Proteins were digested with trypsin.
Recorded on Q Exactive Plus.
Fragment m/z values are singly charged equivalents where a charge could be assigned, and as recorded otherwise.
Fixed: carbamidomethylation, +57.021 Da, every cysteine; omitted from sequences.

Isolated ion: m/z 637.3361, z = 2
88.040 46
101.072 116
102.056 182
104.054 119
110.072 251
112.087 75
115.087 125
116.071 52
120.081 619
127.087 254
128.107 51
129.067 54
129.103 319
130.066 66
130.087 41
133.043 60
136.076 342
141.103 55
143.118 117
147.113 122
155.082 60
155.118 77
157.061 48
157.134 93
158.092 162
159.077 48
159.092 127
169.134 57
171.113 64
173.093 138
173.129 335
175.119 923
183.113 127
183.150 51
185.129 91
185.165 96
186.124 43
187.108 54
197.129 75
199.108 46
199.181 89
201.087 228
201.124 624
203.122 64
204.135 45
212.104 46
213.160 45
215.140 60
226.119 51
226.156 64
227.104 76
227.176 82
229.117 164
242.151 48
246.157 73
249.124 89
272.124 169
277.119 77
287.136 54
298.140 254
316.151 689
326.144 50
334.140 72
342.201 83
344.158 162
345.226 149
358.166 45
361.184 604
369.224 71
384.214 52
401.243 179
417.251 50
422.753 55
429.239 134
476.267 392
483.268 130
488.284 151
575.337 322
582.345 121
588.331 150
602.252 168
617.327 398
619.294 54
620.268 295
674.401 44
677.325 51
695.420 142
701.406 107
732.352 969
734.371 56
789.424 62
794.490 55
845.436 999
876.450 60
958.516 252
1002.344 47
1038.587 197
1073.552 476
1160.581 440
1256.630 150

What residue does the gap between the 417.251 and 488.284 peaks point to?
Taking the difference yields 71.033, in agreement with alanine (A), residue mass 71.037.

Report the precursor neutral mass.
1272.658 Da, found by subtracting 1.00728 from the m/z and multiplying the difference by 2.

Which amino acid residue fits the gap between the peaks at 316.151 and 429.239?
Spacing 113.088 -> leucine or isoleucine (L/I), residue mass 113.084.

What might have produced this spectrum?
LSDLLDEALER
Conf.: high, 99%

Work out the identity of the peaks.
88.040 D immonium
102.056 E immonium
112.087 R-NH3 immonium
157.134 int(AL-CO)
158.092 y1-NH3
173.093 int(EA-CO)
173.129 a2
175.119 y1
183.113 b2-H2O
185.129 int(AL)
199.181 int(LL-CO)
201.087 int(EA)
201.124 b2
227.176 int(LL)
229.117 int(DL)
287.136 y2-NH3
298.140 b3-H2O
316.151 b3
342.201 int(DLL)
358.166 y6-NH3²⁺
417.251 y3
429.239 b4
488.284 y4
617.327 y5
732.352 y6
845.436 y7
958.516 y8
1073.552 y9
1160.581 y10

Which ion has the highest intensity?
Assignment for m/z 845.436: y7, i.e. the last 7 residues (LDEALER), charge 1+.

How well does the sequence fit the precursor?
Since the calculated m/z is 637.3353, the error works out to +1.2 ppm.

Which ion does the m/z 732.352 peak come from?
For m/z 732.352, the assignment is y6: the last 6 residues (DEALER), charge 1+.

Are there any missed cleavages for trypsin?
Missed cleavages: none.